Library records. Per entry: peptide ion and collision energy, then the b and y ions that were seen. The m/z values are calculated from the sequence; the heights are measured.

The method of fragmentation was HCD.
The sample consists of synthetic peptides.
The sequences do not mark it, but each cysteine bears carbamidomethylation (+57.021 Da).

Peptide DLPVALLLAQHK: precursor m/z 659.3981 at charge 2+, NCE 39
147.113 39 y1+
229.118 34 b2+
284.172 67 y2+
326.171 29 b3+
412.230 19 y3+
425.239 7 b4+
447.282 11 y8++
483.267 56 y4+
496.277 16 b5+
496.816 5 y9++
545.343 19 y10++
596.352 55 y5+
609.361 9 b6+
709.436 51 y6+
822.520 43 y7+
893.557 100 y8+
992.625 23 y9+
1089.678 18 y10+

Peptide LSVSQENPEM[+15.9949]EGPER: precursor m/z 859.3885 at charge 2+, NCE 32
175.119 51 y1+
201.123 31 b2+
300.192 5 b3+
387.224 10 b4+
401.214 14 y3+
458.236 49 y4+
480.708 10 y8++
515.282 5 b5+
537.730 2 y9++
587.278 22 y5+
644.325 6 b6+
709.796 3 y12++
734.314 13 y6+
758.368 7 b7+
863.356 8 y7+
960.409 100 y8+
1074.452 44 y9+
1203.495 31 y10+
1331.553 8 y11+
1418.585 15 y12+

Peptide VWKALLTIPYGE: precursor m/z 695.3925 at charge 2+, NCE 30
148.060 12 y1+
205.082 12 y2+
286.155 5 b2+
368.145 11 y3+
465.198 100 y4+
485.287 5 b4+
578.282 11 y5+
598.371 7 b5+
711.455 11 b6+
812.503 11 b7+
925.587 14 b8+
1104.630 3 y10+

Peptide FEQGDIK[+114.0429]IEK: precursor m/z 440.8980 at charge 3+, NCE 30
147.113 76 y1+
276.155 68 y2+
277.118 61 b2+
316.192 3 y4++
372.734 12 y5++
389.239 100 y3+
405.177 20 b3+
430.248 8 y6++
458.759 4 y7++
462.198 8 b4+
522.788 2 y8++
577.225 37 b5+
631.377 76 y4+
690.309 12 b6+
744.461 13 y5+
859.488 16 y6+
916.510 19 y7+
932.447 3 b7+

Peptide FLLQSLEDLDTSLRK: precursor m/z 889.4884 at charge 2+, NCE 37
147.113 2 y1+
261.160 100 b2+
303.214 5 y2+
374.244 14 b3+
416.298 3 y3+
502.302 2 b4+
503.330 9 y4+
538.783 1 y9++
589.334 1 b5+
595.325 1 y10++
604.378 63 y5+
638.841 2 y11++
719.405 21 y6+
759.412 3 y13++
832.489 48 y7+
947.516 38 y8+
1076.558 44 y9+
1189.642 30 y10+
1276.674 79 y11+
1404.733 18 y12+
1517.817 10 y13+

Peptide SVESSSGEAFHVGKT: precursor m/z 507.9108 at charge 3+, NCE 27
120.066 5 y1+
187.108 100 b2+
248.160 6 y2+
271.158 1 y5++
305.182 27 y3+
316.150 14 b3+
344.692 1 y6++
380.211 4 y7++
403.182 2 b4+
404.250 15 y4+
444.732 3 y8++
473.243 21 y9++
516.759 29 y10++
541.309 15 y5+
560.275 32 y11++
603.791 54 y12++
609.275 4 b12++
668.312 89 y13++
688.378 11 y6+
759.415 12 y7+
888.457 4 y8+
945.479 11 y9+
1032.511 10 y10+
1119.543 5 y11+

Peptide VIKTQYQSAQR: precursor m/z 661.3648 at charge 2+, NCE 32
175.119 7 y1+
213.160 9 b2+
303.178 3 y2+
341.255 5 b3+
374.215 3 y3+
442.302 9 b4+
461.247 13 y4+
555.289 100 y9++
570.361 3 b5+
589.305 16 y5+
611.831 16 y10++
752.369 38 y6+
880.427 42 y7+
981.475 96 y8+
1109.570 45 y9+

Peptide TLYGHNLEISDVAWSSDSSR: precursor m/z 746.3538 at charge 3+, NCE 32
175.119 7 y1+
215.139 15 b2+
262.151 4 y2+
349.183 30 y3+
378.202 2 b3+
412.680 3 y7++
464.210 11 y4+
464.730 7 b8++
521.272 8 b9++
551.242 39 y5+
564.788 3 b10++
572.283 7 b5+
622.301 13 b11++
638.274 100 y6+
671.836 2 b12++
686.326 11 b6+
799.410 15 b7+
800.394 6 b14++
824.353 94 y7+
895.390 69 y8+
928.452 49 b8+
994.459 9 y9+
1041.536 15 b9+
1109.486 6 y10+
1128.568 4 b10+
1196.518 7 y11+
1243.595 40 b11+
1309.602 1 y12+
1342.664 7 b12+
1413.701 12 b13+

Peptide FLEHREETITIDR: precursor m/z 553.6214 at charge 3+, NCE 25
175.119 8 y1+
261.160 12 b2+
290.146 1 y2+
390.202 2 b3+
403.230 3 y3+
406.706 2 b6++
424.230 1 y7++
471.227 8 b7++
504.278 16 y4+
521.751 10 b8++
566.801 8 y9++
578.293 4 b9++
617.362 5 y5+
628.817 2 b10++
635.331 39 y10++
699.852 100 y11++
718.409 5 y6+
742.873 5 b12++
756.394 21 y12++
1042.495 2 b8+

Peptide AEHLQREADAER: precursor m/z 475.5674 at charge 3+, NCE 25
175.119 9 y1+
201.087 11 b2+
338.146 24 b3+
368.198 7 b6++
375.199 13 y3+
423.707 11 y7++
432.720 7 b7++
451.230 7 b4+
468.238 7 b8++
487.736 40 y8++
490.226 7 y4+
525.752 16 b9++
544.278 96 y9++
561.263 9 y5+
612.808 100 y10++
625.792 7 b11++
677.329 9 y11++
690.305 4 y6+

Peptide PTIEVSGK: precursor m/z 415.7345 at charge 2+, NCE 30
147.113 14 y1+
199.108 32 b2+
204.134 20 y2+
291.166 52 y3+
312.192 3 b3+
367.208 1 y7++
390.235 34 y4+
441.234 13 b4+
519.277 41 y5+
540.303 3 b5+
632.361 71 y6+
733.409 100 y7+